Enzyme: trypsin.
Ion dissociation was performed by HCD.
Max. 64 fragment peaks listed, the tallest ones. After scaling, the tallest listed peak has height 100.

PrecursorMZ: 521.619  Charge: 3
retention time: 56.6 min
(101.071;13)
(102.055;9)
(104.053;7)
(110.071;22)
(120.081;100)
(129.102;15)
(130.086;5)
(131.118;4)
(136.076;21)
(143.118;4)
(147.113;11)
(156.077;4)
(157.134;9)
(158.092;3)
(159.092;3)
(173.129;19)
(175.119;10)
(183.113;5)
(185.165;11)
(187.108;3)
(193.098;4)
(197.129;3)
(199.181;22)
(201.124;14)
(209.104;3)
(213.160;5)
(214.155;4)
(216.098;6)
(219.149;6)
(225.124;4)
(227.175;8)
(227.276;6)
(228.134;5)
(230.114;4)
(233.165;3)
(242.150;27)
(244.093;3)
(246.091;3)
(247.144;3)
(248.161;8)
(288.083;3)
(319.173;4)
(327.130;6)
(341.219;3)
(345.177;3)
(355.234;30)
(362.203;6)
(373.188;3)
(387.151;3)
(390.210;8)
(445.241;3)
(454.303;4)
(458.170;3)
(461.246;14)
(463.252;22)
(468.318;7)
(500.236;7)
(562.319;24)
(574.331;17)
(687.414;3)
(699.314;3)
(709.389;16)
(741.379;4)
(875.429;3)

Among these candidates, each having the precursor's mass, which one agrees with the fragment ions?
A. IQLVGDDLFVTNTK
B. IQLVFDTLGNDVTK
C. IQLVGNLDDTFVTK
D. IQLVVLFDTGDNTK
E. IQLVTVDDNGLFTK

Chosen: A (IQLVGDDLFVTNTK).

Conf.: confident
Ion assignments: {"y(1)": 147.113, "y(2)": 248.161, "y(3)": 362.203, "y(4)": 463.252, "y(5)": 562.319, "y(6)": 709.389, "b(2)": 242.150, "b(3)": 355.234, "b(4)": 454.303, "b(7)": 741.379, "y(1)-H2O": 129.102, "y(1)-NH3": 130.086, "y(3)-NH3": 345.177, "y(4)-H2O": 445.241, "b(2)-NH3": 225.124, "a(2)": 214.155, "int VT-CO": 173.129, "int VT-H2O": 183.113, "int LV-CO": 185.165, "int VT": 201.124, "int LV": 213.160, "int TN": 216.098, "int FV-CO": 219.149, "int FV": 247.144, "int GDD": 288.083, "int QLV": 341.219, "int VGDD": 387.151, "immonium Q": 101.071, "immonium F": 120.081}